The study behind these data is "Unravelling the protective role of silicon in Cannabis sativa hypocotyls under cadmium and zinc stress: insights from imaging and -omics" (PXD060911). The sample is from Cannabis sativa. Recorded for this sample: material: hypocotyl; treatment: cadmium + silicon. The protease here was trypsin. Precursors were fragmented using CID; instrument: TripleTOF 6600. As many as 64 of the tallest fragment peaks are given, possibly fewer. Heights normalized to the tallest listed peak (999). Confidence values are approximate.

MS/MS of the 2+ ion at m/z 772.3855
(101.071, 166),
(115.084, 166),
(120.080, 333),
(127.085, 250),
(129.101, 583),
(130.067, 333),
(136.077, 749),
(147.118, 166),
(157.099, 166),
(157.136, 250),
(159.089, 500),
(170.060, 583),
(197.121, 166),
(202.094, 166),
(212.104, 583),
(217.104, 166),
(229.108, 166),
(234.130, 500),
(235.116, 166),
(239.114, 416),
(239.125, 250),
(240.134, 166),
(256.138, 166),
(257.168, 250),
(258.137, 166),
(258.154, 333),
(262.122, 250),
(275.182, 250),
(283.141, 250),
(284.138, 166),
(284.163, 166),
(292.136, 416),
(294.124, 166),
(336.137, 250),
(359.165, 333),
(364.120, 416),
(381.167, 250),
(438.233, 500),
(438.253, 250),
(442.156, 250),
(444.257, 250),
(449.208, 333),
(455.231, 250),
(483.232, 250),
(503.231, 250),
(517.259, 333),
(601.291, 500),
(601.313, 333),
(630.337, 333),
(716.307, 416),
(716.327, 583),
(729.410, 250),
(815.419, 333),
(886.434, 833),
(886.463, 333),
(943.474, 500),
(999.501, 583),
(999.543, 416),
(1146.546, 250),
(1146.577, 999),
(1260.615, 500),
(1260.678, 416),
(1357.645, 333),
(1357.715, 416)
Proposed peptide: WPNFIAVDYYQK (0.99)
Mods: none | Elemental formula: C76H102N16O19 | Calculated mass: 1542.7507 Da | Matched intensity: 37% | Bond coverage: 8 of 11 | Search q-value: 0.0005 | Order not fixed by the main ion series: A6-V7, Y10-K12
Marked peaks:
y3 438.233
y4 601.291
y5 716.327
y7 886.434
y8 999.501
y9 1146.577
y10 1260.615
y11 1357.645
b2 284.138
b8 943.474
y1-18 129.101
internal DYY 442.156
immonium Q 101.071
immonium F 120.080
immonium Y 136.077
immonium W 159.089